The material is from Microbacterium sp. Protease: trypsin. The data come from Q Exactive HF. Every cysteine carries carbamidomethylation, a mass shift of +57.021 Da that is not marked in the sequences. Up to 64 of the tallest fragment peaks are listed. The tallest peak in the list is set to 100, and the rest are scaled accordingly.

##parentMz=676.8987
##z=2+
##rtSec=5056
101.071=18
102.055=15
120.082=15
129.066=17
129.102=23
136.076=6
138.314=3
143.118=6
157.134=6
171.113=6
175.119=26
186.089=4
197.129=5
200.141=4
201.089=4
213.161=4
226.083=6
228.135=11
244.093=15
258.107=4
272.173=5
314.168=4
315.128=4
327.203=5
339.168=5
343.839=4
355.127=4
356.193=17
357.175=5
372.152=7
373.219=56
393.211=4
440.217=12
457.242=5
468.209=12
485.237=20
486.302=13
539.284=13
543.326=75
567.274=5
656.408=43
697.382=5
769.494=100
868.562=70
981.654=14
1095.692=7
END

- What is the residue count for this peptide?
  13 residues.

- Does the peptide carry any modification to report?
  No modifications to list.

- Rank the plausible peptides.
  GAENLVLLGIPTR
Confidence: good
Lower-ranked matches: GAENIVLLGIPTR - speculative
These differ only by I and L, which have the same mass.

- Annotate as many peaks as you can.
  101.071 is a2+, 102.055 is imm E, 129.066 is b2+, 143.118 is internal LG-CO, 171.113 is internal LG, 175.119 is y1+, 200.141 is internal NL-CO, 201.089 is internal AE, 213.161 is internal LV, 226.083 is internal EN-H2O, 228.135 is internal NL, 244.093 is internal EN, 258.107 is b3+, 315.128 is internal AEN, 327.203 is internal NLV, 339.168 is internal ENL-H2O, 355.127 is b4-NH3+, 356.193 is y3-NH3+, 357.175 is internal ENL, 372.152 is b4+, 373.219 is y3+, 457.242 is a5+, 468.209 is b5-NH3+, 485.237 is b5+, 486.302 is y4+, 543.326 is y5+, 567.274 is b6-NH3+, 656.408 is y6+, 697.382 is b7+, 769.494 is y7+, 868.562 is y8+, 981.654 is y9+, 1095.692 is y10+

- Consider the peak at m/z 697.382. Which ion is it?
  m/z 697.382 is b7+: the first 7 residues (GAENLVL), charge 1+.

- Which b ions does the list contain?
  b2, b3, b4, b5 and b7.